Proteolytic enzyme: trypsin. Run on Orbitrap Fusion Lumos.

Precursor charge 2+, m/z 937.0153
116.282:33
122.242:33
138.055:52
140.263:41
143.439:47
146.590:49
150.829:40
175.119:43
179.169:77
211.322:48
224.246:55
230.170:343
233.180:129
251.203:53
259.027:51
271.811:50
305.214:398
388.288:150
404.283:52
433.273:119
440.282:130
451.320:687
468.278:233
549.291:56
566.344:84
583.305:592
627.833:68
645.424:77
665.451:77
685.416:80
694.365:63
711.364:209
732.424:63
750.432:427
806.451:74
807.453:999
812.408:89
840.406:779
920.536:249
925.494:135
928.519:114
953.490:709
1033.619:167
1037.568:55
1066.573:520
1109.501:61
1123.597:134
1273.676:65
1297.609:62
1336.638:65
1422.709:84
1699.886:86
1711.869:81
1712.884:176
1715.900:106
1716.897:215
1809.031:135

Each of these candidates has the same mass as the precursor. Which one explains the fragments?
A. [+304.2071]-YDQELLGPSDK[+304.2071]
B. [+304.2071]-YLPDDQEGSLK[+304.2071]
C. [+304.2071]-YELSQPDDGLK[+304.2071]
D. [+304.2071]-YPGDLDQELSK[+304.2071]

A, i.e. [+304.2071]-YDQELLGPSDK[+304.2071].

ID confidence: near certain, 99%
Assignments: 305.214 -> whole tag, 440.282 -> a1, 451.320 -> y1, 468.278 -> b1, 566.344 -> y2, 583.305 -> b2, 711.364 -> b3, 732.424 -> y4-18, 750.432 -> y4, 807.453 -> y5, 812.408 -> a4, 840.406 -> b4, 920.536 -> y6, 925.494 -> a5, 953.490 -> b5, 1033.619 -> y7, 1066.573 -> b6, 1123.597 -> b7, 1422.709 -> b10